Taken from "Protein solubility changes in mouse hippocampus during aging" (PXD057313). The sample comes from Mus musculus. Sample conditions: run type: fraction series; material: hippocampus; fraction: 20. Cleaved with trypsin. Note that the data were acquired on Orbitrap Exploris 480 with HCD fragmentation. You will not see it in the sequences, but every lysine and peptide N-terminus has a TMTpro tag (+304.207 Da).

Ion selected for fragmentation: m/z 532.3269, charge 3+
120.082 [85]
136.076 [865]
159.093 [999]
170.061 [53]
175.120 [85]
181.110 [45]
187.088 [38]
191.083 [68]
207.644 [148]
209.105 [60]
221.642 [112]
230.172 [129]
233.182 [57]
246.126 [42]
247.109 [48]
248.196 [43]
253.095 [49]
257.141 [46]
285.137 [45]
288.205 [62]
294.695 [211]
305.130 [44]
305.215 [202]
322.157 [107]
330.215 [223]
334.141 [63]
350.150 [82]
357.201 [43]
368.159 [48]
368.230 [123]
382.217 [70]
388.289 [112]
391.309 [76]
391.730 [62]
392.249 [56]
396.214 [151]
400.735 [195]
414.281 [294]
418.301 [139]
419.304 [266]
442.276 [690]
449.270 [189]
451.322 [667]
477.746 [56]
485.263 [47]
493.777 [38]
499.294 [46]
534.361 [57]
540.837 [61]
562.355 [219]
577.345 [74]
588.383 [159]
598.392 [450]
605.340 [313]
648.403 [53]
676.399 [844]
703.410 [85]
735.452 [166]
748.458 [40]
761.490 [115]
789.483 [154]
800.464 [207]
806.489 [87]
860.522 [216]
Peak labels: 451.322 is y1 +K, 598.392 is y2 +F, 735.452 is y3 +H, 368.230 is y3++, 806.489 is y4 +A, 392.249 is b1 +S, 449.270 is b2 +G, 562.355 is b3 +L, 676.399 is b4 +N, 789.483 is b5 +I, 860.522 is b6 +A, 499.294 is b7++ +H, 534.361 is a3, 648.403 is a4, 761.490 is a5, 120.082 is immonium F, 305.215 is whole tag
Possible identities:
  SGLNIAHFK, 99%
PTMs: only the fixed ones
Molecular formula: C61[13C]14H121N15[15N]4O18
Monoisotopic mass: 1593.9488 Da
Share of listed intensity explained: 35%
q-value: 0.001
Protein match: Lanosterol 14-alpha demethylase (Cyp51a1, Q8K0C4)
Position in protein: 161-169
Species: Mus musculus
Precursor neutral mass: 1593.959 Da
Order taken from the database: none